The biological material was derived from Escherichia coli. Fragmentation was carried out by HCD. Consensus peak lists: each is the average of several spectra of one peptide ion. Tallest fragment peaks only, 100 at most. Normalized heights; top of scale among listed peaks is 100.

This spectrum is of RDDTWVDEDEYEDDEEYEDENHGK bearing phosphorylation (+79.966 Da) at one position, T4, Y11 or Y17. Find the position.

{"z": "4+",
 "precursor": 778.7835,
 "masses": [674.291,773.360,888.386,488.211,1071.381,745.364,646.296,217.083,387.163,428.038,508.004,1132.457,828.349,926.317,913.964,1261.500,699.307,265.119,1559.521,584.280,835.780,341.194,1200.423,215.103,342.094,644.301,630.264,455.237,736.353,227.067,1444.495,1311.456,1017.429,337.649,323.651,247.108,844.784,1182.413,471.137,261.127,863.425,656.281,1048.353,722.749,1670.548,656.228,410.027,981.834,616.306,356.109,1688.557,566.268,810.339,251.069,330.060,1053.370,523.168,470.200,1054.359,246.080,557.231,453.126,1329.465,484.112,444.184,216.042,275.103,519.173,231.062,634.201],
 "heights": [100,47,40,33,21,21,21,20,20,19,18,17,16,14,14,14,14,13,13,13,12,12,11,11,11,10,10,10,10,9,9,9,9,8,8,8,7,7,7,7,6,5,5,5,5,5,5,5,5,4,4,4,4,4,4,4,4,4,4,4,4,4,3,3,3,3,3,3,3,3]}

Ion evidence (y8 at 1071.381, y9 at 1200.423 and y12 at 1559.521) fits Y17, not Y11. The ion evidence from b5 at 674.291, b6 at 773.360 and b7 at 888.386 matches a modified Y17 and not a modification on T4. The site is Y17: RDDTWVDEDEYEDDEEY(ph)EDENHGK.

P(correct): 0.99
Annotation: 215.103 int VD, 216.042 immonium Y(ph), 217.083 int DT, 231.062 int DD, 337.649 b5 2+, 341.194 y3, 387.163 b3, 455.237 y4, 470.200 b4-H2O, 488.211 b4, 523.168 int YEDD, 566.268 y5-H2O, 584.280 y5, 646.296 a5, 656.228 y10-H2O 2+, 656.281 b5-H2O, 674.291 b5, 699.307 y6, 722.749 y11 2+, 745.364 a6, 773.360 b6, 810.339 y7-H2O, 828.349 y7, 835.780 y13-H2O 2+, 844.784 y13 2+, 888.386 b7, 926.317 y14 2+, 981.834 y15-H2O 2+, 1017.429 b8, 1048.353 y16 2+, 1053.370 y8-H2O, 1054.359 y8-NH3, 1071.381 y8, 1132.457 b9, 1182.413 y9-H2O, 1200.423 y9, 1261.500 b10, 1311.456 y10-H2O, 1329.465 y10, 1444.495 y11, 1559.521 y12, 1670.548 y13-H2O, 1688.557 y13